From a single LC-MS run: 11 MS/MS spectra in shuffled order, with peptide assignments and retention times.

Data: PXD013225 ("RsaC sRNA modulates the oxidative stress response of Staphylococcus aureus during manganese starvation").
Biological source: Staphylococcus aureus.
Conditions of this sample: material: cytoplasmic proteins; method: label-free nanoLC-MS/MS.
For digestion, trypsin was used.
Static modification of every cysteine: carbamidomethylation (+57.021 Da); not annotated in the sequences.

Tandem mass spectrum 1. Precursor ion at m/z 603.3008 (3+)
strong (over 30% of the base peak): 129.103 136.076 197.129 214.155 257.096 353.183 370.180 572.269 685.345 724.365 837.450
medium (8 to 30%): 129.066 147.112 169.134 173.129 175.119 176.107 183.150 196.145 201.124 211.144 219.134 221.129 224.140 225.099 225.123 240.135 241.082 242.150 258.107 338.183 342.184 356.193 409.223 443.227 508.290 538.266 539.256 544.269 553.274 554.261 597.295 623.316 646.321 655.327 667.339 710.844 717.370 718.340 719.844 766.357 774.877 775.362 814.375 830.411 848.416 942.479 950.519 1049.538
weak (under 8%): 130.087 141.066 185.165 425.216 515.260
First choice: QLQEGFEKYIESHSI 99%
What each peak is: 136.076 (Y immonium) | 201.124 (y2-H2O) | 214.155 (a2) | 219.134 (y2) | 224.140 (b2-H2O) | 225.099 (internal-SH) | 225.123 (b2-NH3) | 242.150 (b2) | 258.107 (internal-QE) | 338.183 (y3-H2O) | 353.183 (b3-NH3) | 356.193 (y3) | 425.216 (y4-H2O) | 443.227 (y4) | 538.266 (b5-H2O) | 539.256 (b5-NH3) | 544.269 (y9-H2O++) | 553.274 (y9++) | 554.261 (y5-H2O) | 572.269 (y5) | 597.295 (p-H2O+++) | 646.321 (y11-H2O++) | 655.327 (y11++) | 667.339 (y6-H2O) | 685.345 (y6) | 710.844 (y12-H2O++) | 718.340 (b12-NH3++) | 719.844 (y12++) | 774.877 (y13-H2O++) | 775.362 (y13-NH3++) | 814.375 (b7-H2O) | 830.411 (y7-H2O) | 848.416 (y7) | 942.479 (b8-H2O)
Elution time: 135.9 minutes

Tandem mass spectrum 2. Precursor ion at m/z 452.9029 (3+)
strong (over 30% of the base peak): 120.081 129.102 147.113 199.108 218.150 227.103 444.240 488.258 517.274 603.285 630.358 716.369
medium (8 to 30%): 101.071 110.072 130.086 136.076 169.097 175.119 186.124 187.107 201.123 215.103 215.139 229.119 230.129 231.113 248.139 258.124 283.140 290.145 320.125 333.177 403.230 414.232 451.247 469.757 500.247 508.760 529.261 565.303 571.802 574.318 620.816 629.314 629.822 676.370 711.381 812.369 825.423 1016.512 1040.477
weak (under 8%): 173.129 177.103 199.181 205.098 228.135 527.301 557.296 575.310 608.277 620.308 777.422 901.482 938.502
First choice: VDGFLNHQIDAK 99%
What each peak is: 101.071 (Q immonium) | 110.072 (H immonium) | 120.081 (F immonium) | 129.102 (y1-H2O) | 130.086 (y1-NH3) | 147.113 (y1) | 187.107 (a2) | 201.123 (y2-NH3) | 215.103 (b2) | 218.150 (y2) | 320.125 (internal-DGF) | 333.177 (y3) | 469.757 (y8++) | 557.296 (y5-NH3) | 571.802 (y10++) | 574.318 (y5) | 620.308 (y11-H2O++) | 629.314 (y11++) | 711.381 (y6) | 825.423 (y7) | 938.502 (y8)
Elution time: 84.3 minutes

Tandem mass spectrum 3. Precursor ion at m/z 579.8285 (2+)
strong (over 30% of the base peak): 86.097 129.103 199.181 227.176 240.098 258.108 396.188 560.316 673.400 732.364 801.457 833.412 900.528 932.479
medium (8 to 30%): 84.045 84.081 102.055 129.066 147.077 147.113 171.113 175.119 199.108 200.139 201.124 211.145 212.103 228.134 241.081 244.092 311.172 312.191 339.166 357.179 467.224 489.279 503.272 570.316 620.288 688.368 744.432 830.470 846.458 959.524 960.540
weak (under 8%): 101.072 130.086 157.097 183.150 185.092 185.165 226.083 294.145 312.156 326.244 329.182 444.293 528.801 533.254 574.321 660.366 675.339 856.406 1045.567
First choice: ILVTGGDSAIGR 95%
What each peak is: 86.097 (L/I immonium) | 175.119 (y1) | 199.181 (a2) | 227.176 (b2) | 326.244 (b3) | 675.339 (y7) | 732.364 (y8) | 833.412 (y9) | 932.479 (y10) | 1045.567 (y11)
Probably co-isolated: AKEGITDGLVR [z=2] - 200.139 (b2) | 329.182 (b3) | 444.293 (y4) | 660.366 (y6) | 830.470 (y8)
Elution time: 73.7 minutes

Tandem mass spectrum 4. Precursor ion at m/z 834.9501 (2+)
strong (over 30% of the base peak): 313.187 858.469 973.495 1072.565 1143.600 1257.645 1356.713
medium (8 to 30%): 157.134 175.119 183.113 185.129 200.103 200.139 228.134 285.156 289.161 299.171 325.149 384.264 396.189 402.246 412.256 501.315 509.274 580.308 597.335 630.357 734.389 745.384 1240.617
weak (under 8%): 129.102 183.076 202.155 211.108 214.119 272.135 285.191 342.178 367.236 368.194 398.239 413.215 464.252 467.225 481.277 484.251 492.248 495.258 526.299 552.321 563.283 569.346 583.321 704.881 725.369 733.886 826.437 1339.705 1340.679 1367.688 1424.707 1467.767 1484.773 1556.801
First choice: IAQVNAVDLDEVLNR 99%
What each peak is: 157.134 (a2) | 175.119 (y1) | 185.129 (b2) | 200.103 (internal-AQ) | 200.139 (internal-QV-CO) | 214.119 (internal-VN) | 228.134 (internal-QV) | 272.135 (y2-NH3) | 285.156 (internal-VNA) | 285.191 (a3) | 289.161 (y2) | 299.171 (internal-AQV) | 313.187 (b3) | 342.178 (internal-QVN) | 402.246 (y3) | 412.256 (b4) | 413.215 (internal-AQVN) | 501.315 (y4) | 509.274 (b5-NH3) | 526.299 (b5) | 580.308 (b6-NH3) | 597.335 (b6) | 630.357 (y5) | 733.886 (y13-H2O++) | 734.389 (y13-H2O++ iso1) | 745.384 (y6) | 826.437 (p-NH3++) | 858.469 (y7) | 973.495 (y8) | 1072.565 (y9) | 1143.600 (y10) | 1240.617 (y11-NH3) | 1257.645 (y11) | 1356.713 (y12) | 1484.773 (y13)
Elution time: 125.8 minutes

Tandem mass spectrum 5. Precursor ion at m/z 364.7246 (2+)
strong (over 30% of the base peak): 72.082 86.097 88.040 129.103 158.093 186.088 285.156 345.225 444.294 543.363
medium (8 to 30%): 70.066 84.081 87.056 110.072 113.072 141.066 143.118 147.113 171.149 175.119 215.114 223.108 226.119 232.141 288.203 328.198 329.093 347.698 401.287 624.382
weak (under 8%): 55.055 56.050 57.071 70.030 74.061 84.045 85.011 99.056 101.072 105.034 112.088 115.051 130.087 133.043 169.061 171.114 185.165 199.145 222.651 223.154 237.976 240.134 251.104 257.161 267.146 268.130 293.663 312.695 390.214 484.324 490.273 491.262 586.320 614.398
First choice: NAVVIGR 99%
What each peak is: 72.082 (V immonium) | 86.097 (L/I immonium) | 87.056 (a1) | 112.088 (R-NH3 immonium) | 143.118 (internal-AV-CO) | 158.093 (a2) | 169.061 (b2-NH3) | 171.114 (internal-AV) | 171.149 (internal-VV-CO) | 175.119 (y1) | 186.088 (b2) | 199.145 (internal-VV) | 215.114 (y2-NH3) | 222.651 (y4++) | 232.141 (y2) | 257.161 (a3) | 267.146 (b3-H2O) | 268.130 (b3-NH3) | 285.156 (b3) | 328.198 (y3-NH3) | 345.225 (y3) | 444.294 (y4) | 543.363 (y5) | 614.398 (y6)
Elution time: 38.6 minutes

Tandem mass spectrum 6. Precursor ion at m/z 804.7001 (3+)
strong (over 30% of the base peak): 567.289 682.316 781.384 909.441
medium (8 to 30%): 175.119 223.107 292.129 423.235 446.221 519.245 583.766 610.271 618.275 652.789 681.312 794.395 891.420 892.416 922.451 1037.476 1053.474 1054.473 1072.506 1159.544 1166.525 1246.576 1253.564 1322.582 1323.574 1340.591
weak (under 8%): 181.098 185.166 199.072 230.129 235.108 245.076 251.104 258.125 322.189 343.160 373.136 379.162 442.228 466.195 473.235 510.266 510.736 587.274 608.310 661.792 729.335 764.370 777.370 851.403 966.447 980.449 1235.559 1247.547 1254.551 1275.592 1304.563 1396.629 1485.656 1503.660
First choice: WATNHAIQDESSYQVDGSTFR 99%
What each peak is: 175.119 (y1) | 223.107 (internal-SY-CO) | 230.129 (a2) | 245.076 (internal-DE) | 251.104 (internal-SY) | 258.125 (b2) | 292.129 (internal-YQ) | 322.189 (y2) | 343.160 (internal-QVD) | 373.136 (internal-QDE) | 379.162 (internal-SYQ) | 423.235 (y3) | 446.221 (y8-H2O++) | 466.195 (internal-SSYQ) | 510.266 (y4) | 510.736 (b9-NH3++) | 519.245 (b9++) | 567.289 (y5) | 583.766 (b10++) | 610.271 (b5) | 618.275 (b11-H2O++) | 661.792 (b12-H2O++) | 681.312 (b6) | 682.316 (y6) | 764.370 (y7-NH3) | 777.370 (b7-NH3) | 781.384 (y7) | 794.395 (b7) | 891.420 (y8-H2O) | 892.416 (y8-NH3) | 909.441 (y8) | 922.451 (b8) | 1037.476 (b9) | 1072.506 (y9) | 1159.544 (y10) | 1166.525 (b10) | 1235.559 (b11-H2O) | 1246.576 (y11) | 1253.564 (b11) | 1322.582 (b12-H2O) | 1323.574 (b12-NH3) | 1340.591 (b12) | 1485.656 (b13-H2O) | 1503.660 (b13)
Elution time: 111.3 minutes

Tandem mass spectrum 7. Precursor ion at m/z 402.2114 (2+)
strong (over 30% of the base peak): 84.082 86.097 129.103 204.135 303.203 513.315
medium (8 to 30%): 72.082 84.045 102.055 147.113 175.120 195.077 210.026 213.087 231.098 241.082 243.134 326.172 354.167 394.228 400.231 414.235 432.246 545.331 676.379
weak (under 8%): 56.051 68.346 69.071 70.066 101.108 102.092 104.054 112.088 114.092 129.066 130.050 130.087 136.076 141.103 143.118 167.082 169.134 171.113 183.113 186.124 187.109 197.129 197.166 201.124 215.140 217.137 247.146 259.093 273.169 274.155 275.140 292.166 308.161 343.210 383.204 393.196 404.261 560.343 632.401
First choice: EEIEVGK 99%
What each peak is: 72.082 (V immonium) | 84.045 (E-H2O immonium) | 84.082 (K-NH3 immonium) | 86.097 (L/I immonium) | 101.108 (K immonium) | 102.055 (a1) | 129.103 (y1-H2O) | 130.087 (y1-NH3) | 147.113 (y1) | 186.124 (y2-H2O) | 187.109 (y2-NH3) | 204.135 (y2) | 215.140 (internal-EI-CO) | 231.098 (a2) | 241.082 (b2-H2O) | 243.134 (internal-EI) | 259.093 (b2) | 273.169 (y5++) | 303.203 (y3) | 354.167 (b3-H2O) | 414.235 (y4-H2O) | 432.246 (y4) | 545.331 (y5)
Probably co-isolated: KYLGPAR [z=2] - 175.120 (y1) | 292.166 (b2) | 343.210 (y3) | 400.231 (y4) | 513.315 (y5) | 676.379 (y6)
Elution time: 38.0 minutes

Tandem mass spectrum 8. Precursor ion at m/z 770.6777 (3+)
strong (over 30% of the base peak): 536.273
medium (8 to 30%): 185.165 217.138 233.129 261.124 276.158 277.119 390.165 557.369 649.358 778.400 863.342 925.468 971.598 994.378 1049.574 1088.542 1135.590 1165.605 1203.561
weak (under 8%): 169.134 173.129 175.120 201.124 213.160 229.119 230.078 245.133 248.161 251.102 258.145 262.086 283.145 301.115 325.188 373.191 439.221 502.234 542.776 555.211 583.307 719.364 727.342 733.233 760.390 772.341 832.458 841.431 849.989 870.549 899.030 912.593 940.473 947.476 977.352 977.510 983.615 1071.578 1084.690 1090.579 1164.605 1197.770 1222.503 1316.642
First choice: IMQESCNMLDYFEIPYEK 99%
What each peak is: 201.124 (internal-LD-CO) | 217.138 (a2) | 229.119 (internal-LD) | 233.129 (internal-PY-CO) | 245.133 (b2) | 258.145 (y2-H2O) | 261.124 (internal-PY) | 276.158 (y2) | 277.119 (internal-FE) | 373.191 (b3) | 390.165 (internal-PYE) | 439.221 (y3) | 502.234 (b4) | 536.273 (y4) | 555.211 (internal-DYFE) | 649.358 (y5) | 760.390 (y6-H2O) | 778.400 (y6) | 863.342 (b7) | 925.468 (y7) | 977.352 (b8-NH3) | 994.378 (b8) | 1088.542 (y8) | 1203.561 (y9) | 1222.503 (b10) | 1316.642 (y10)
Elution time: 137.0 minutes

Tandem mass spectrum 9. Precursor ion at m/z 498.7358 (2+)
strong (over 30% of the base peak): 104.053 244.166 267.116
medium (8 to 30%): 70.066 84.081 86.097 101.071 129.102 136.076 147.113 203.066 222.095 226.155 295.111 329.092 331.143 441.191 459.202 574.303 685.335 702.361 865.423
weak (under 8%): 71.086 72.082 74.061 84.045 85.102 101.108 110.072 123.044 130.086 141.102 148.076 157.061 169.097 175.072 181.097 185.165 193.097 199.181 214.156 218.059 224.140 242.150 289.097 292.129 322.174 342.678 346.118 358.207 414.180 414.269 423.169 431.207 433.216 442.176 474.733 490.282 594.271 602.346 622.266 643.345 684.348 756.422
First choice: MYQCGLPK 99%
What each peak is: 70.066 (P immonium) | 84.045 (Q-NH3 immonium) | 84.081 (K-NH3 immonium) | 86.097 (L/I immonium) | 101.071 (Q immonium) | 101.108 (K immonium) | 104.053 (M immonium) | 129.102 (y1-H2O) | 130.086 (y1-NH3) | 136.076 (Y immonium) | 147.113 (y1) | 218.059 (internal-CG) | 226.155 (y2-H2O) | 244.166 (y2) | 267.116 (a2) | 289.097 (internal-QC) | 292.129 (internal-YQ) | 295.111 (b2) | 331.143 (internal-CGL) | 346.118 (internal-QCG) | 414.269 (y4) | 423.169 (b3) | 433.216 (y7++) | 459.202 (internal-QCGL) | 574.303 (y5) | 685.335 (y6-NH3) | 702.361 (y6) | 865.423 (y7)
Elution time: 60.6 minutes

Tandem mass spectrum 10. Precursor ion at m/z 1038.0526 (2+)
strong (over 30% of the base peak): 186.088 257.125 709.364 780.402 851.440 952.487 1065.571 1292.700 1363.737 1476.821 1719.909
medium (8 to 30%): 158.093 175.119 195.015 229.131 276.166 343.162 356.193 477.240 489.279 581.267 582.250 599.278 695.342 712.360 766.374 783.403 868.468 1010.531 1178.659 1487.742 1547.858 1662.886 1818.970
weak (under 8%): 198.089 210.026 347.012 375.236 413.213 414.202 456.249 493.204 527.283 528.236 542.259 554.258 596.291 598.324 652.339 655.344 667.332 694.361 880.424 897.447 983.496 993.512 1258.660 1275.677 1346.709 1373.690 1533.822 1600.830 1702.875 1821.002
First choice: NAAVGDALANILTAAGYNVTR 99%
What each peak is: 158.093 (a2) | 175.119 (y1) | 186.088 (b2) | 229.131 (a3) | 257.125 (b3) | 276.166 (y2) | 343.162 (internal-AVGD) | 356.193 (b4) | 375.236 (y3) | 413.213 (b5) | 489.279 (y4) | 581.267 (b7-H2O) | 582.250 (b7-NH3) | 599.278 (b7) | 652.339 (y5) | 695.342 (b8-NH3) | 709.364 (y6) | 712.360 (b8) | 766.374 (b9-NH3) | 780.402 (y7) | 783.403 (b9) | 851.440 (y8) | 880.424 (b10-NH3) | 897.447 (b10) | 952.487 (y9) | 993.512 (b11-NH3) | 1010.531 (b11) | 1065.571 (y10) | 1178.659 (y11) | 1275.677 (y12-NH3) | 1292.700 (y12) | 1346.709 (y13-NH3) | 1363.737 (y13) | 1476.821 (y14) | 1547.858 (y15) | 1662.886 (y16) | 1702.875 (y17-NH3) | 1719.909 (y17) | 1818.970 (y18)
Probably co-isolated: LAYEINDFKDGFYNIVR [z=2] - 868.468 (y7) | 983.496 (y8) | 1258.660 (y10) | 1373.690 (y11)
Elution time: 140.2 minutes

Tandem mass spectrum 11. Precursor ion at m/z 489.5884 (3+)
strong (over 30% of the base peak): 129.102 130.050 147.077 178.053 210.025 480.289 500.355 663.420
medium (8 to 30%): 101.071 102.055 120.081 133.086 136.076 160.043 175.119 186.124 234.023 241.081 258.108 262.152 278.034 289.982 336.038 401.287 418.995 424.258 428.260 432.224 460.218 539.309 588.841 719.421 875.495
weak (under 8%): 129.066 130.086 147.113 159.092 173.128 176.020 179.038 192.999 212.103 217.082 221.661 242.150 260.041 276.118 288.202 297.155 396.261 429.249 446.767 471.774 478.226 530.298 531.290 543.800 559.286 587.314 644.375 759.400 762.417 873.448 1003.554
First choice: KDGKYGLIQTSEQ 99%
What each peak is: 101.071 (Q immonium) | 102.055 (E immonium) | 129.066 (y1-H2O) | 130.050 (y1-NH3) | 136.076 (Y immonium) | 147.077 (y1) | 258.108 (y2-H2O) | 276.118 (y2) | 429.249 (b4) | 543.800 (b10-H2O++) | 587.314 (b11-H2O++) | 762.417 (b7) | 875.495 (b8) | 1003.554 (b9)
Elution time: 80.8 minutes